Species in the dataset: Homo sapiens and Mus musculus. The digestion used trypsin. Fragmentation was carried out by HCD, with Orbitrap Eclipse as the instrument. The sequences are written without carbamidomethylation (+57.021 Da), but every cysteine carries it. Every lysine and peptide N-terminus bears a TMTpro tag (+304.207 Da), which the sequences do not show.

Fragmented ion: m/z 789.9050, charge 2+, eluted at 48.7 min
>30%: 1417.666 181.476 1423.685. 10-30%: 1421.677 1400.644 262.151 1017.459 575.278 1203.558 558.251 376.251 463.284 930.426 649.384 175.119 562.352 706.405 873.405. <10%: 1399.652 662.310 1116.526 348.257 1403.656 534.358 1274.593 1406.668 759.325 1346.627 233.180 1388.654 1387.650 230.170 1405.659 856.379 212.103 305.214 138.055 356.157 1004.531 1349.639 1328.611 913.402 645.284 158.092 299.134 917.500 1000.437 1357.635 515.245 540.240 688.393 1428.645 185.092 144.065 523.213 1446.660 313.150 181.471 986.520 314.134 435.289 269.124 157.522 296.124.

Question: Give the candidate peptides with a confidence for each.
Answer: ASVSGPNSPSESR
Confidence: 99%
Next best: none

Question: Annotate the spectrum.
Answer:
262.151: y(2)
1017.459: y(10)
575.278: y(5)
1203.558: y(12)
558.251: y(5)-NH3
376.251: b(1)
463.284: b(2)
930.426: y(9)
649.384: b(4)
175.119: y(1)
562.352: b(3)
706.405: b(5)
873.405: y(8)
662.310: y(6)
1116.526: y(11)
348.257: a(1)
534.358: a(3)
759.325: y(7)-NH3
856.379: y(8)-NH3
212.103: PN internal
305.214: intact tag
356.157: SGPN internal
1004.531: b(8)
913.402: y(9)-NH3
645.284: y(6)-NH3
158.092: y(1)-NH3
299.134: PNS internal
917.500: b(7)
1000.437: y(10)-NH3
688.393: b(5)-H2O
185.092: SP internal
986.520: b(8)-H2O
314.134: PSE internal
435.289: a(2)
269.124: GPN internal
296.124: PSE-H2O internal